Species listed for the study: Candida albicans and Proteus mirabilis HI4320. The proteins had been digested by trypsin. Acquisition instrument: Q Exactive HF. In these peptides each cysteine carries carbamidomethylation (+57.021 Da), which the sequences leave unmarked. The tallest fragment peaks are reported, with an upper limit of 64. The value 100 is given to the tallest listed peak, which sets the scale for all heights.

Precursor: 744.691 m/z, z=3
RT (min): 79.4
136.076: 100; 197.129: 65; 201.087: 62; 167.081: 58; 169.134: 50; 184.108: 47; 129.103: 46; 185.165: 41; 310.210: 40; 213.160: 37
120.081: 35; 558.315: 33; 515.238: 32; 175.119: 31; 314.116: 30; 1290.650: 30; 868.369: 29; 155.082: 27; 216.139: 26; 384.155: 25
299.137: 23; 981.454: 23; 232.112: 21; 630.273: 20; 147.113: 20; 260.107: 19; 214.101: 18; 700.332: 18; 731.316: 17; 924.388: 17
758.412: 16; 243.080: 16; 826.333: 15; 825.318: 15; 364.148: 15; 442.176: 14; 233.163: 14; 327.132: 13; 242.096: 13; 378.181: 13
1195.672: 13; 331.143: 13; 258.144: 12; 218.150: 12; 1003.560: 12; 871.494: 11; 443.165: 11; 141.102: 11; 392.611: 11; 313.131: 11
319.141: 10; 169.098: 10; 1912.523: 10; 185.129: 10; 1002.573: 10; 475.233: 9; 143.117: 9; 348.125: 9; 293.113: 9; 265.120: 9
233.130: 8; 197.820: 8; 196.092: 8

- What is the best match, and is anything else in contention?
  QMAEYYGVPVILHTDHCAK
Match confidence: 99%

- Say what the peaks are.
  * 129.10 = y1-H2O
* 136.08 = imm Y
* 147.11 = y1
* 218.15 = y2
* 232.11 = a2
* 242.10 = b2-H2O
* 243.08 = b2-NH3
* 260.11 = b2
* 310.21 = int. PVI
* 313.13 = b3-H2O
* 314.12 = b3-NH3
* 331.14 = b3
* 364.15 = int. AEY
* 378.18 = y3
* 384.16 = int. YYG
* 442.18 = b4-H2O
* 443.17 = b4-NH3
* 515.24 = y4
* 630.27 = y5
* 731.32 = y6
* 825.32 = b7-H2O
* 868.37 = y7
* 924.39 = b8-H2O
* 981.45 = y8
* 1290.65 = y11

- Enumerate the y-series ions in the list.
  y1, y2, y3, y4, y5, y6, y7, y8 and y11.

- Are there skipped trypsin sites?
  Count: 0.

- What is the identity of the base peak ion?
  m/z 136.076: imm Y, the immonium ion of tyrosine.

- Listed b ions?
  b2 and b3.